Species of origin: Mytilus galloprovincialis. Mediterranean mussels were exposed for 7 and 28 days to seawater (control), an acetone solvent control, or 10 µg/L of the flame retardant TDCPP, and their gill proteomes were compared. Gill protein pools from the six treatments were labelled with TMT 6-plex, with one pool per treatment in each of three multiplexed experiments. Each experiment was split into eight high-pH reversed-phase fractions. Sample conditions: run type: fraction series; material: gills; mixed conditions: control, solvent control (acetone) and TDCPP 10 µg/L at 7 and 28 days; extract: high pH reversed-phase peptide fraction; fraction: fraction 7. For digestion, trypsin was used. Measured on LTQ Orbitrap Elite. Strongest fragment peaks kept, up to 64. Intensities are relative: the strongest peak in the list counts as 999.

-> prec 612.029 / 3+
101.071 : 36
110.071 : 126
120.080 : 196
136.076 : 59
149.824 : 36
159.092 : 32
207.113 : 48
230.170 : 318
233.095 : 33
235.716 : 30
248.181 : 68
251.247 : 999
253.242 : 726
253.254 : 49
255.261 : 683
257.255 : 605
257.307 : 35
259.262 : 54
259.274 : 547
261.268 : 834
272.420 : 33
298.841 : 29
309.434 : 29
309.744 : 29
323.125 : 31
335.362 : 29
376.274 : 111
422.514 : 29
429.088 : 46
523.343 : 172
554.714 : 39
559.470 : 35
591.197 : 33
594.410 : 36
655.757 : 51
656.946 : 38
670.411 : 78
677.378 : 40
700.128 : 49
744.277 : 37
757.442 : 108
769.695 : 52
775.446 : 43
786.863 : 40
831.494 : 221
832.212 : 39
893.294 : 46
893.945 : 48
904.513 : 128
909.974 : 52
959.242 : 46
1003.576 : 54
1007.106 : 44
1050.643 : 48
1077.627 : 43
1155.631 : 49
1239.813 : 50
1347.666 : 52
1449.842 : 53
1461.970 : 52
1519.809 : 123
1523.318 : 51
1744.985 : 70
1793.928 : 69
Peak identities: immonium F 120.080, cleaved tag 230.170, y1+ 376.274, y2+ 523.343, y3+ 670.411, y4+ 757.442, b3+ 831.494, y5+ 904.513, y6+ 1003.576, b5+ 1077.627
Peptide: [TMT6plex]-K[TMT6plex]EDVFSFFK[TMT6plex]
Match confidence: high, 90%
Mods: a TMT 6/10/11-plex tag on the N-terminus, a TMT 6/10/11-plex tag on K1 and a TMT 6/10/11-plex tag on K9
Molecular formula: C80[13C]12H139N14[15N]3O21
Share of listed intensity explained: 18%
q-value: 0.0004
Measured neutral mass: 1833.065 Da
Stretches of unproven order: K1-D3